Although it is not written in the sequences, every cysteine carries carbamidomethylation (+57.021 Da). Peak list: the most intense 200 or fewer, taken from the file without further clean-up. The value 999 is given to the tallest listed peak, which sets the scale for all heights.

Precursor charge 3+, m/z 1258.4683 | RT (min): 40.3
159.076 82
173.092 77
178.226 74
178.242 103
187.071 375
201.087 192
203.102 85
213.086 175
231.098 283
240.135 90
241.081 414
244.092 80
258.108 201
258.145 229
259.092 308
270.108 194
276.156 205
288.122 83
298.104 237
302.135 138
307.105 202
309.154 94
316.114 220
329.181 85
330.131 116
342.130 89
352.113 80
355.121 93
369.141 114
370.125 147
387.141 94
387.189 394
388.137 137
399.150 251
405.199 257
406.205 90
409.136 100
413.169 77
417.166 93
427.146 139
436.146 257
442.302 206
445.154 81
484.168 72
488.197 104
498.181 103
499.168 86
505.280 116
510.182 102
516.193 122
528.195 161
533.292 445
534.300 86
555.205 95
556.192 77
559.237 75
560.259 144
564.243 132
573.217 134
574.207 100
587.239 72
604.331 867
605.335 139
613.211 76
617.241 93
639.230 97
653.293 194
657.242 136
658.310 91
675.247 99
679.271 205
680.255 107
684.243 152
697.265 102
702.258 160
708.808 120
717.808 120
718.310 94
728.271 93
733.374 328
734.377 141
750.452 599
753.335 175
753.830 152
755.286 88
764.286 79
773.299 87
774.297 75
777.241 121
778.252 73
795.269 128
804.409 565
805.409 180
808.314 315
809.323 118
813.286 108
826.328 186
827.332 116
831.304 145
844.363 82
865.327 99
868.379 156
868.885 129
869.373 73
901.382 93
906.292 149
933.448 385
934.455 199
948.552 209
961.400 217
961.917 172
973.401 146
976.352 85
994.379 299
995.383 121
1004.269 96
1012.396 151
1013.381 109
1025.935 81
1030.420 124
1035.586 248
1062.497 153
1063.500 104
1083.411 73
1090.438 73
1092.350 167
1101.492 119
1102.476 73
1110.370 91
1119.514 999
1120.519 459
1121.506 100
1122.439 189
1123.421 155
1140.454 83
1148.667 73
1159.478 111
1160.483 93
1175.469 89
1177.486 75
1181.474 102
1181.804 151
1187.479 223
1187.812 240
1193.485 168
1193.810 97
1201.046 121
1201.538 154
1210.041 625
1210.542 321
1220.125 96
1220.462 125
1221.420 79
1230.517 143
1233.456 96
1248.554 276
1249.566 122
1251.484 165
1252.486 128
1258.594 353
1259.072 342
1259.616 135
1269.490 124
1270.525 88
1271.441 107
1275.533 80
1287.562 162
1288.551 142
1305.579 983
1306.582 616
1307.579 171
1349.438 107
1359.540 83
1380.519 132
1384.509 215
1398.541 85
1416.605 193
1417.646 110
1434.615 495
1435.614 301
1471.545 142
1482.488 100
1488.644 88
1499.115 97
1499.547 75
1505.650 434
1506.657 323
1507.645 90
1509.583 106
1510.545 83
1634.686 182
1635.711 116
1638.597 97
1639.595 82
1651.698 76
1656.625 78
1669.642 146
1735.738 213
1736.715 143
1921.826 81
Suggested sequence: EGS[+79.9663]S[+79.9663]EKDEGEQEEEEGETEAEGEGEEAEAKEEK (confidence 99%)
PTMs: phosphorylation on S3 and phosphorylation on S4
Formula: C141H219N37O80P2
Monoisotopic mass: 3772.3681 Da
Precursor mass error: +4.0 ppm
Intensity explained: 50%
Bond coverage: 19 of 32
Protein: Neurofilament medium polypeptide (Nefm, P08553)
Neutral mass: 3772.383 Da
What each peak is: 159.076 a2, 173.092 EA-CO internal, 187.071 b2, 201.087 EA internal, 203.102 y3(2+), 213.086 ET-H2O internal, 231.098 ET internal, 241.081 EE-H2O internal, 244.092 GEG internal, 258.108 EQ internal, 258.145 y2-H2O, 259.092 EE internal, 276.156 y2, 298.104 EGE-H2O internal, 302.135 TEA internal, 316.114 EGE internal, 329.181 EAK internal, 330.131 EAE internal, 370.125 EEE-H2O internal, 387.189 y3-H2O, 388.137 EEE internal, 405.199 y3, 406.205 y3+i, 445.154 EEEG internal, 516.193 EQEE internal, 533.292 y4, 534.300 y4+i, 560.259 y10(2+), 604.331 y5, 605.335 y5+i, 653.293 y12(2+), 684.243 b12-H3PO4(2+), 708.808 y13-H2O(2+), 717.808 y13(2+), 718.310 y13(2+)+i, 733.374 y6, 734.377 y6+i, 753.335 y14(2+), 753.830 y14(2+)+i, 795.269 b7-H3PO4, 804.409 y7, 805.409 y7+i, 813.286 b14-H3PO4(2+), 868.379 y16(2+), 868.885 y16(2+)+i, 906.292 b16-H3PO4(2+), 933.448 y8, 934.455 y8+i, 961.400 y18(2+), 1004.269 b8-H2O, 1025.935 y19(2+), 1062.497 y9, 1063.500 y9+i, 1090.438 y20(2+), 1101.492 y10-H2O, 1102.476 y10-NH3, 1110.370 b10-H3PO4, 1119.514 y10, 1120.519 y10+i, 1248.554 y11, 1249.566 y11+i, 1287.562 y12-H2O, 1305.579 y12, 1306.582 y12+i, 1307.579 y12+2i, 1416.605 y13-H2O, 1434.615 y13, 1435.614 y13+i, 1488.644 y14-NH3, 1505.650 y14, 1506.657 y14+i, 1634.686 y15, 1735.738 y16, 1921.826 y18

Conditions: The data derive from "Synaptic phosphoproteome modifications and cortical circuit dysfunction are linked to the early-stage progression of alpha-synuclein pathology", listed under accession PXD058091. Species sampled: Mus musculus. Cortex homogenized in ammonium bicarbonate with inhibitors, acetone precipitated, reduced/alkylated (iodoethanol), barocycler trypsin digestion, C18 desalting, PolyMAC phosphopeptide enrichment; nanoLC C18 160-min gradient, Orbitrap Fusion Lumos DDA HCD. Recorded for this sample: strain: C57; material: sensorimotor cortex homogenate; treatment: alpha-synuclein preformed fibrils; time: 3 months post-injection; extract: phosphopeptide enrichment (PolyMAC). Proteins were subjected to digestion with trypsin. Fragmentation: HCD; instrument: Orbitrap Fusion Lumos.